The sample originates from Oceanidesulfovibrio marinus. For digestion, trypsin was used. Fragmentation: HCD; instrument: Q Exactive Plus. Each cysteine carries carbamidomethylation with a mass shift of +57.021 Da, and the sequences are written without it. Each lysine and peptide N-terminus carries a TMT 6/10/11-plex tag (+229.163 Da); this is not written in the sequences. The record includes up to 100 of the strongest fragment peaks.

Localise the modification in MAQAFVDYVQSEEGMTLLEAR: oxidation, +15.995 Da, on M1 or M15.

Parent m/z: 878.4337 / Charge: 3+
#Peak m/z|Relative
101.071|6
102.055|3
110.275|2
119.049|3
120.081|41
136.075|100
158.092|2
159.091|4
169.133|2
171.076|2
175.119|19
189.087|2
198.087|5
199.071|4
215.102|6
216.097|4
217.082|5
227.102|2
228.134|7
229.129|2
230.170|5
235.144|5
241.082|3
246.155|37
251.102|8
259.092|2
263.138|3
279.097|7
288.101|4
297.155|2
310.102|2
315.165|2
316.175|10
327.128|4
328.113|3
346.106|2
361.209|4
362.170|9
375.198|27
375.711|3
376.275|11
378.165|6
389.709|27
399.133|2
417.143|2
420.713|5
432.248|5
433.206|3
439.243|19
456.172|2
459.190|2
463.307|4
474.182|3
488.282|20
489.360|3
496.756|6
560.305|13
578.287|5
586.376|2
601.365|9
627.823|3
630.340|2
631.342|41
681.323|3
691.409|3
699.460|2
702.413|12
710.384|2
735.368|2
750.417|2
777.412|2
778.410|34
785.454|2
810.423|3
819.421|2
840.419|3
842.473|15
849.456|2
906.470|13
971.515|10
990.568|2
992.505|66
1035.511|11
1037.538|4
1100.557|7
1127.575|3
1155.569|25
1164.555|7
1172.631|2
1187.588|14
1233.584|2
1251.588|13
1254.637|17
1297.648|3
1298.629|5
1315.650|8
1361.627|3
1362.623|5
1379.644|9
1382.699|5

It is M15, and not M1, that fits b4 at 631.342, b5 at 778.410 and b7 at 992.505. Position of the modification: M15. Written out: MAQAFVDYVQSEEGM(ox)TLLEAR.

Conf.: 0.99
Assigned peaks: 101.071 is immonium Q, 102.055 is immonium E, 120.081 is immonium F, 136.075 is immonium Y, 158.092 is y1-NH3, 175.119 is y1, 189.087 is internal SE-CO, 198.087 is internal QS-H2O, 199.071 is internal SE-H2O, 215.102 is internal VD, 216.097 is internal QS, 217.082 is internal SE, 228.134 is internal VQ, 229.129 is y2-NH3, 230.170 is intact tag, 235.144 is internal YV-CO, 241.082 is internal EE-H2O, 246.155 is y2, 251.102 is internal DY-CO, 259.092 is internal EE, 263.138 is internal YV, 279.097 is internal DY, 297.155 is internal VQS-H2O, 315.165 is internal VQS, 361.209 is b1, 362.170 is internal FVD, 375.198 is y3, 378.165 is internal VDY, 432.248 is b2, 433.206 is internal AFVD, 474.182 is internal QSEE, 488.282 is y4, 560.305 is b3, 601.365 is y5, 631.342 is b4, 681.323 is y12-H2O++, 702.413 is y6, 750.417 is a5, 778.410 is b5, 785.454 is y7-CH4SO, 842.473 is y8-CH4SO, 849.456 is y7, 906.470 is y8, 971.515 is y9-CH4SO, 992.505 is b7, 1035.511 is y9, 1100.557 is y10-CH4SO, 1127.575 is a8, 1155.569 is b8, 1164.555 is y10, 1187.588 is y11-CH4SO, 1233.584 is y11-H2O, 1251.588 is y11, 1254.637 is b9, 1315.650 is y12-CH4SO, 1361.627 is y12-H2O, 1362.623 is y12-NH3, 1379.644 is y12, 1382.699 is b10